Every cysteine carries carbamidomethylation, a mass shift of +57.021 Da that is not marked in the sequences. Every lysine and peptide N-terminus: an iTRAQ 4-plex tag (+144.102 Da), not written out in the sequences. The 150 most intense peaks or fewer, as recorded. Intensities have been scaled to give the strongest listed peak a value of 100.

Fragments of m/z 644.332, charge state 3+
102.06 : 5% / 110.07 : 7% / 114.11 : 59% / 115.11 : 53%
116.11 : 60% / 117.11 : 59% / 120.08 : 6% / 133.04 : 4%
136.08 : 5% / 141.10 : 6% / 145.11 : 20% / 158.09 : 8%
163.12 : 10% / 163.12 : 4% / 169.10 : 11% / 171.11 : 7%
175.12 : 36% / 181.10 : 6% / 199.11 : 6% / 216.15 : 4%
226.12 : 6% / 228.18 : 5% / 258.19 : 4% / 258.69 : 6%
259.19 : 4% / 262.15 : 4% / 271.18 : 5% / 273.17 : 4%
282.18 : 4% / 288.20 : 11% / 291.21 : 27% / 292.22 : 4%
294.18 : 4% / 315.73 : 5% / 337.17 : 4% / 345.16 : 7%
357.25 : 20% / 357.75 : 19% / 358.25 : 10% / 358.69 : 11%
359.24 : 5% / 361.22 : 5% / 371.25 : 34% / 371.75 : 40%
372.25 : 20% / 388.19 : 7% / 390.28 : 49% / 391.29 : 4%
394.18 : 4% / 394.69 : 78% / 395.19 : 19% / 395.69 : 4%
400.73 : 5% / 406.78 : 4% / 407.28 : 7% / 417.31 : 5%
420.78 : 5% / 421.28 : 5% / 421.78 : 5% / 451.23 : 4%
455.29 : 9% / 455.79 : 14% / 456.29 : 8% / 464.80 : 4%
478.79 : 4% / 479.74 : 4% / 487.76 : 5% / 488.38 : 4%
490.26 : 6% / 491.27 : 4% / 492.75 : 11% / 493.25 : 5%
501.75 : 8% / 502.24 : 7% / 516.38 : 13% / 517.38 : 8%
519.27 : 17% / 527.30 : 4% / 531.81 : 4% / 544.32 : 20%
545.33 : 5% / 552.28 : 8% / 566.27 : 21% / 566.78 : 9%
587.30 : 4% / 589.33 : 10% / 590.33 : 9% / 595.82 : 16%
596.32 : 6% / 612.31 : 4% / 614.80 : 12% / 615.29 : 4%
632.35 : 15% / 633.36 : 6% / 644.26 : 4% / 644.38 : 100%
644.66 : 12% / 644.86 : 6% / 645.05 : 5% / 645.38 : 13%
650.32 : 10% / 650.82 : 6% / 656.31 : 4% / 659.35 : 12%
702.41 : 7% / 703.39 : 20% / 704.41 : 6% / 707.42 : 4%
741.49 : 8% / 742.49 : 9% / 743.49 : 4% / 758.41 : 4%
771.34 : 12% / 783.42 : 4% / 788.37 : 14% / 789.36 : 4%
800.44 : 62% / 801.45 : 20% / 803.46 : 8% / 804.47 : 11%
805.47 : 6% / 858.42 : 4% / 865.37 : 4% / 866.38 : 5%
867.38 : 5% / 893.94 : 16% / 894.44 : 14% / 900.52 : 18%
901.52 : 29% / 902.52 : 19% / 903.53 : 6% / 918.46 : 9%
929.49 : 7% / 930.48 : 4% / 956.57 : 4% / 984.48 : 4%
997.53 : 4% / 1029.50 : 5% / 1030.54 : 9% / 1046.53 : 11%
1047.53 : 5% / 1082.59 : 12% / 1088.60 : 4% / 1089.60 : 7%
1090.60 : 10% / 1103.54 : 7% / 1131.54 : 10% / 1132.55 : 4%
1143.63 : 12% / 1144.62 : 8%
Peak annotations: 102.06: E immonium; 114.11: tag reporter; 115.11: tag reporter; 116.11: tag reporter; 117.11: tag reporter; 133.04: C(cam) immonium; 145.11: whole tag; 158.09: y1-NH3; 175.12: y1; 216.15: b1; 271.18: y2-NH3; 273.17: b2; 282.18: internal PAI; 288.20: y2; 337.17: b5^2; 345.16: internal AIC; 359.24: y3; 388.19: b3; 394.69: b6^2; 395.19: b6^2 M+1; 395.69: b6^2 M+2; 400.73: y7^2; 451.23: b7^2; 492.75: b8-H2O^2; 493.25: b8-H2O^2 M+1; 501.75: b8^2; 502.24: y4-NH3; 519.27: y4; 566.27: b9^2; 566.78: b9^2 M+1; 614.80: b10^2; 632.35: y5; 633.36: y5 M+1; 650.32: b11^2; 650.82: b11^2 M+1; 656.31: b5-NH3; 703.39: y6; 771.34: b6-NH3; 783.42: y7-NH3; 788.37: b6; 800.44: y7; 801.45: y7 M+1; 858.42: y15^2; 929.49: y8; 930.48: y8 M+1; 984.48: b8-H2O; 1030.54: y9; 1103.54: a9; 1131.54: b9; 1132.55: b9 M+1; 1143.63: y10; 1144.62: y10 M+1
Call: AGDREDITEPAICALR
Conf.: 0.99
Modified residues: only the fixed ones | Theoretical neutral mass: 1929.9700 Da | Intensity explained: 45% | Bonds covered: 14 of 15 | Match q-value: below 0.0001 | From protein: Catenin beta-1 (Ctnnb1, Q02248) | Measured neutral mass: 1929.974 Da

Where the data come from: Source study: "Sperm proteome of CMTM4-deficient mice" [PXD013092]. Source species: Mus musculus. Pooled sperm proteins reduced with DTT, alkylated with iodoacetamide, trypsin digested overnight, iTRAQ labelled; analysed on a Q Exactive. Recorded for this sample: material: sperm; itraq mix: Cmtm4 knockout and wild type. Peptides were generated by digestion with trypsin. The instrument used was Q Exactive.